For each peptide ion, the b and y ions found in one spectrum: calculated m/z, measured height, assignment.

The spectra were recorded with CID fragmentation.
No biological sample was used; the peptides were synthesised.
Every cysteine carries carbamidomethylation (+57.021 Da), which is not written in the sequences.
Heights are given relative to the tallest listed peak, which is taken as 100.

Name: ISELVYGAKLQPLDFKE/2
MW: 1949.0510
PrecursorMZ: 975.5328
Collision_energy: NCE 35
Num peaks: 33
276.155 4 y2
330.166 8 b3
423.224 27 y3
443.250 6 b4
538.251 9 y4
542.318 5 b5
601.843 26 b11++
651.335 2 y5
705.382 11 b6
748.388 94 y6
754.411 6 y13++
762.403 2 b7
764.424 2 b14++
810.953 15 y14++
833.440 10 b8
837.959 3 b15++
875.475 7 y15++
876.446 6 y7
902.006 4 b16++
918.991 7 y16++
961.535 3 b9
989.530 16 y8
1074.619 29 b10
1117.625 23 y9
1188.662 13 y10
1202.678 100 b11
1245.684 53 y11
1299.731 2 b12
1408.747 62 y12
1412.815 14 b13
1507.816 12 y13
1527.842 69 b14
1674.910 13 b15

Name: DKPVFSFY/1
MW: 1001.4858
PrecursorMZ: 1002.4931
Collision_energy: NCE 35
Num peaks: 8
329.150 4 y2
440.250 7 b4
563.250 7 y4
587.319 23 b5
674.351 21 b6
759.371 100 y6
821.419 75 b7
887.466 32 y7

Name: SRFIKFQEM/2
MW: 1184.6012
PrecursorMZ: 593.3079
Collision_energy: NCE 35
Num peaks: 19
244.140 9 b2
279.101 6 y2
316.698 2 b5++
341.665 2 y5++
390.232 11 b6++
391.209 13 b3
407.159 6 y3
454.261 10 b7++
504.293 100 b4
518.782 31 b8++
549.792 2 y8++
554.228 13 y4
632.388 72 b5
682.323 25 y5
779.456 34 b6
795.407 4 y6
907.515 38 b7
942.475 9 y7
1036.557 3 b8

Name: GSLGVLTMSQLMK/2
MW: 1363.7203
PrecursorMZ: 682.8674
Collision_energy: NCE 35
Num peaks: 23
278.153 9 y2
315.166 5 b4
369.188 4 y6++
391.237 12 y3
414.235 22 b5
519.296 24 y4
525.788 1 y9++
527.319 18 b6
554.299 3 y10++
606.328 48 y5
610.841 23 y11++
628.366 18 b7
654.357 15 y12++
737.368 41 y6
759.407 14 b8
838.416 82 y7
846.439 11 b9
951.500 100 y8
974.498 9 b10
1050.569 8 y9
1087.582 12 b11
1107.590 12 y10
1218.622 19 b12

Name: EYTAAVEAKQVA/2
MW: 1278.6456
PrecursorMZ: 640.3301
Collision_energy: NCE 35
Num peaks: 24
189.123 2 y2
293.113 1 b2
317.182 2 y3
372.716 1 y7++
394.161 1 b3
445.277 7 y4
465.198 2 b4
482.243 3 b9++
494.277 3 y10++
516.314 10 y5
536.235 8 b5
546.272 71 b10++
575.809 6 y11++
595.806 100 b11++
645.357 2 y6
744.425 9 y7
764.346 7 b7
815.462 7 y8
835.383 7 b8
886.499 5 y9
963.478 12 b9
987.547 5 y10
1091.537 41 b10
1190.605 1 b11

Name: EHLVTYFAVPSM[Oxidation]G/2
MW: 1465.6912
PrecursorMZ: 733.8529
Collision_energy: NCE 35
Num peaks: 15
223.075 2 y2
310.107 2 y3
407.159 70 y4
479.261 1 b4
506.228 6 y5
577.265 2 y6
580.309 2 b5
696.337 3 b12++
724.333 7 y7
743.372 2 b6
887.397 1 y8
890.441 4 b7
961.478 9 b8
988.444 1 y9
1060.546 100 b9

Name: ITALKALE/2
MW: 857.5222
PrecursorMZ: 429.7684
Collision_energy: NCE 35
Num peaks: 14
148.060 5 y1
215.139 35 b2
261.145 1 y2
286.176 2 b3
322.703 2 y6++
356.242 1 b7++
373.226 3 y7++
399.260 4 b4
460.277 7 y4
573.361 12 y5
598.392 2 b6
644.398 100 y6
711.476 13 b7
745.445 17 y7

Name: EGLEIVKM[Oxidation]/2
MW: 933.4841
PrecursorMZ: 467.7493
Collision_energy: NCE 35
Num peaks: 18
166.053 19 y1
187.071 7 b2
253.654 8 y4++
294.148 71 y2
300.155 5 b3
318.175 3 y5++
374.717 9 y6++
385.226 2 b7++
393.217 100 y3
403.228 3 y7++
429.198 10 b4
506.301 55 y4
542.282 8 b5
635.343 21 y5
641.350 10 b6
748.427 3 y6
769.445 7 b7
805.449 2 y7

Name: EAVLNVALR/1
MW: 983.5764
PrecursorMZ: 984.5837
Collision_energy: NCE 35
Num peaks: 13
288.203 1 y2
300.155 2 b3
359.240 4 y3
413.239 2 b4
458.309 9 y4
527.282 8 b5
572.352 6 y5
626.351 10 b6
685.436 8 y6
697.388 10 b7
784.504 5 y7
810.472 7 b8
855.541 100 y8

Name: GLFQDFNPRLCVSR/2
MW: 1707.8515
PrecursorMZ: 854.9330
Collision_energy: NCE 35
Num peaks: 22
262.151 2 y2
318.181 1 b3
361.219 2 y3
444.248 3 y7++
501.269 2 y8++
521.250 6 y4
561.267 1 b5
574.803 100 y9++
632.317 5 y10++
634.334 10 y5
696.346 3 y11++
708.335 2 b6
769.880 5 y12++
822.378 2 b7
826.422 1 y13++
887.488 5 y7
1075.532 5 b9
1148.599 1 y9
1188.616 2 b10
1348.647 1 b11
1447.715 1 b12
1534.747 4 b13

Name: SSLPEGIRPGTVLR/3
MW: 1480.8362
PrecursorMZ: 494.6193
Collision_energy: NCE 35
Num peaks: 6
288.203 2 y2
420.732 1 b8++
484.804 3 y9++
549.325 1 y10++
597.851 100 y11++
654.370 15 b13++

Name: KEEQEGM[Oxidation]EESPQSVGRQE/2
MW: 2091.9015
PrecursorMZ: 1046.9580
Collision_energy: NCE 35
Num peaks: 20
489.242 47 y4
588.310 12 y5
644.289 12 b5
675.342 35 y6
900.453 100 y8
909.402 24 b16++
918.389 6 y16++
973.431 24 b17++
977.388 12 b8
982.911 18 y17++
987.485 82 y9
1106.431 24 b9
1116.528 29 y10
1193.463 24 b10
1245.571 24 y11
1418.574 12 b12
1449.627 35 y13
1578.670 12 y14
1604.674 24 b14
1706.729 6 y15